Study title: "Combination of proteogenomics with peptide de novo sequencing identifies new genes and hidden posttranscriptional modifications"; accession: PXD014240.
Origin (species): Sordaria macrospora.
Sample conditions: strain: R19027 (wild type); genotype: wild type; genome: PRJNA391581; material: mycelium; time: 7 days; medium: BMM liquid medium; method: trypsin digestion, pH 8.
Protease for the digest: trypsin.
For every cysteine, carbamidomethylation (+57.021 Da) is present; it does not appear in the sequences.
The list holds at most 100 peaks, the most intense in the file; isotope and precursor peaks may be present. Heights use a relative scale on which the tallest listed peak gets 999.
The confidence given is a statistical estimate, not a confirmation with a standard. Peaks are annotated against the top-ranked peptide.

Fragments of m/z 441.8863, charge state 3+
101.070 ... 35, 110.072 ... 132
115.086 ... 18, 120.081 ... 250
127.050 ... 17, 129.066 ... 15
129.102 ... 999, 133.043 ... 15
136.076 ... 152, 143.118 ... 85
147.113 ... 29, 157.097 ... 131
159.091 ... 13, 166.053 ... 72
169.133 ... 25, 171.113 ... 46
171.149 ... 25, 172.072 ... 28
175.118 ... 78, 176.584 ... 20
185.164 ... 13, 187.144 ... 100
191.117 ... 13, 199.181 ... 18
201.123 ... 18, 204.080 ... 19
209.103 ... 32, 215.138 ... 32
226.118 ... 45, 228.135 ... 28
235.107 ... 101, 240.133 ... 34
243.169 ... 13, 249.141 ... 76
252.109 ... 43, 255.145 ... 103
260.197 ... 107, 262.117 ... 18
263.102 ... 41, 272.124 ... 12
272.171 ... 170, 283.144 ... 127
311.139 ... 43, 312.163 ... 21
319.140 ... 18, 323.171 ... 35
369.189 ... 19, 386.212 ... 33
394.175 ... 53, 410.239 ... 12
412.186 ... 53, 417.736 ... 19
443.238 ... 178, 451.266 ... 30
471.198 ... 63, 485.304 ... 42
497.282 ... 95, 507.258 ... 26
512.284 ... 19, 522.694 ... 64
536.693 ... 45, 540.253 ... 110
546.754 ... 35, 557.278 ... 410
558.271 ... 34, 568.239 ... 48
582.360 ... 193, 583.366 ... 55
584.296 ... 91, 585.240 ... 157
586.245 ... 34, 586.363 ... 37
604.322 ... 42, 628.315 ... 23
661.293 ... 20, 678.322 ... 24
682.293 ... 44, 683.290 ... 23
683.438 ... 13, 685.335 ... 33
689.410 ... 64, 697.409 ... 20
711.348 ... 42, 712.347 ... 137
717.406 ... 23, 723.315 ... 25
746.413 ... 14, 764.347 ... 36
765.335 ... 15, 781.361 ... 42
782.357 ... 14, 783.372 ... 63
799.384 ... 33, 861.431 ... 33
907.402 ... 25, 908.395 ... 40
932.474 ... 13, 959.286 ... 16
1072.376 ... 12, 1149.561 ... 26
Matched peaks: 557.28 [y5], 120.08 [F immonium], 272.17 [y2], 136.08 [Y immonium], 283.14 [a2], 540.25 [y5-17], 255.15 [y2-17], 175.12 [y1], 394.18 [b3-18], 412.19 [b3], 311.14 [b2], 799.38 [y8], 685.34 [y7], 386.21 [y3], 507.26 [y10^2+], 678.32 [b6-18], 628.32 [y6], 369.19 [y3-17]
Possible sequences:
- FYTINGANGNPR | 99%
Molecular formula: C58H86N18O18
Mass error: +0.2 ppm
Explained intensity: 27%
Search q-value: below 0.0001
Taxon: Sordaria macrospora
Measured neutral mass: 1322.637 Da